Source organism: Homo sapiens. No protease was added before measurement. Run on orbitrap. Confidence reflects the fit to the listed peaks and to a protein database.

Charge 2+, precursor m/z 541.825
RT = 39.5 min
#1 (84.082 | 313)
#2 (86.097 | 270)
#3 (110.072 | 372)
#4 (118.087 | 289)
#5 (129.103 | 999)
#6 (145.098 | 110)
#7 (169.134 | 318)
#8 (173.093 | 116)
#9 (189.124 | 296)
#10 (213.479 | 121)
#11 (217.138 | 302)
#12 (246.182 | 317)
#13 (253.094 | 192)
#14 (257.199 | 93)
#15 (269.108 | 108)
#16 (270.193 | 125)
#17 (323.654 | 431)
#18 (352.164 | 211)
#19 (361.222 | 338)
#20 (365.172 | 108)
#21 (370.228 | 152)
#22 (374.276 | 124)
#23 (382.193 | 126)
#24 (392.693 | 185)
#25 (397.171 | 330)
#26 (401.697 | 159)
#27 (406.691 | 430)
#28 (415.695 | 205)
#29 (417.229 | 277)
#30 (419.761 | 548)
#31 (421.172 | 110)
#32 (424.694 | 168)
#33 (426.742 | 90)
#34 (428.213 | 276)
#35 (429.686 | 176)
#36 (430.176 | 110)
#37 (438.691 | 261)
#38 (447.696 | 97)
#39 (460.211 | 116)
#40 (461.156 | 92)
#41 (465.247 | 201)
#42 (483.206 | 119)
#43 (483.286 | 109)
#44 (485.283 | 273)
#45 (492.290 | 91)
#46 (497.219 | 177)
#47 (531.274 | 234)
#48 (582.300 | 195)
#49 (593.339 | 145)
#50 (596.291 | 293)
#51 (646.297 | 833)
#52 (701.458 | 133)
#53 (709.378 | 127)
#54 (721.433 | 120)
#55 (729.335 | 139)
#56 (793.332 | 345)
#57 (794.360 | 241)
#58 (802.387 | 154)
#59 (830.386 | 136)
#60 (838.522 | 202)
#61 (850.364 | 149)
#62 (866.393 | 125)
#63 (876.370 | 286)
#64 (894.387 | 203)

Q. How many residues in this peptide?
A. The peptide is 9 residues long.

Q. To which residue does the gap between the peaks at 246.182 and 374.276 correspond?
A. Subtraction gives 128.094, which matches the residue mass of lysine (K) (128.095).

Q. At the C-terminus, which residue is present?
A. Valine, V.

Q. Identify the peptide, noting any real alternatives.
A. IMHDVIKKV
Posterior probability: 0.99
Also possible: none found

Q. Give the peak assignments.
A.
Imm-K-NH3 84.082
Imm-L/I 86.097
Imm-H 110.072
y1 118.087
a2 217.138
y2 246.182
int. HDV 352.164
y3 374.276
b3 382.193
y7++ 419.761
int. HDVI 465.247
int. MHDV 483.206
b8++ 483.286
y8++ 485.283
b4 497.219
b5 596.291
y6 701.458
b6 709.378
y7 838.522

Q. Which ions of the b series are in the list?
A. b3, b4, b5, b6 and b8.

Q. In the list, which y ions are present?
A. y1, y2, y3, y6, y7 and y8.

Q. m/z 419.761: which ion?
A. You are looking at y7++ at m/z 419.761, which corresponds to the last 7 residues (HDVIKKV), charge 2+.

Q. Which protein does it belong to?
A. Syntaxin-binding protein 1 (STXBP1, P61764), residues 14 to 22.